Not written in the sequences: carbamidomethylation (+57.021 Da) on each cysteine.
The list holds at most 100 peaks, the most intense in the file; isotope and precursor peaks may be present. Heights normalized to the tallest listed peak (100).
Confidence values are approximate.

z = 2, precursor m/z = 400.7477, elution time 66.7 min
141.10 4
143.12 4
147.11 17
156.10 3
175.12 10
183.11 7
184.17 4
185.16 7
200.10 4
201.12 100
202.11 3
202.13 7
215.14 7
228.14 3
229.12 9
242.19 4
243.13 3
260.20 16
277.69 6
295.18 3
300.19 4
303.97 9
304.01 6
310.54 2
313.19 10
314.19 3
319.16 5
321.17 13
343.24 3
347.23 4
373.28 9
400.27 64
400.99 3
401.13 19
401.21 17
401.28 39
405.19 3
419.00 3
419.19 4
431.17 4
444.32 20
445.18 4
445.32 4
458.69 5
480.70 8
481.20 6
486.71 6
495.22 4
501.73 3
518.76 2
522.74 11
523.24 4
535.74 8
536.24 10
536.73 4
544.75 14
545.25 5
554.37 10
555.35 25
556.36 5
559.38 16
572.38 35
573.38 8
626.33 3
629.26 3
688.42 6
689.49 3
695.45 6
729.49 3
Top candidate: DLQALLK
ID confidence: very high, 99%
Modifications: none
Molecular formula: C36H65N9O11
Calculated mass: 799.4804 Da
Share of listed intensity explained: 41%
Source protein: 1-phosphatidylinositol 4,5-bisphosphate phosphodiesterase delta-1 (PLCD1, P10895)
Protein positions: 18-24
Observed mass: 799.481 Da
Order not shown by the fragments: none
Fragment annotation:
  147.11 y1
  260.20 y2
  373.28 y3
  444.32 y4
  572.38 y5
  343.24 y6^2
  229.12 b2
  242.19 y2-18
  555.35 y5-17
  201.12 a2
  200.10 int(QA)
  313.19 int(LQA)
  202.13 a2 M+1
  314.19 int(LQA) M+1
  445.32 y4 M+1
  556.36 y5-17 M+1
  573.38 y5 M+1

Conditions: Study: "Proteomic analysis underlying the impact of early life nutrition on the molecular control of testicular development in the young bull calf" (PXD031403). Taxonomy: Bos taurus. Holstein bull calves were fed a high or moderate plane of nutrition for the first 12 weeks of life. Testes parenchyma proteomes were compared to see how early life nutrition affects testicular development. Conditions of this sample: material: testes parenchyma. Proteolytic enzyme: trypsin. MS instrument: Q Exactive | fragmentation: HCD.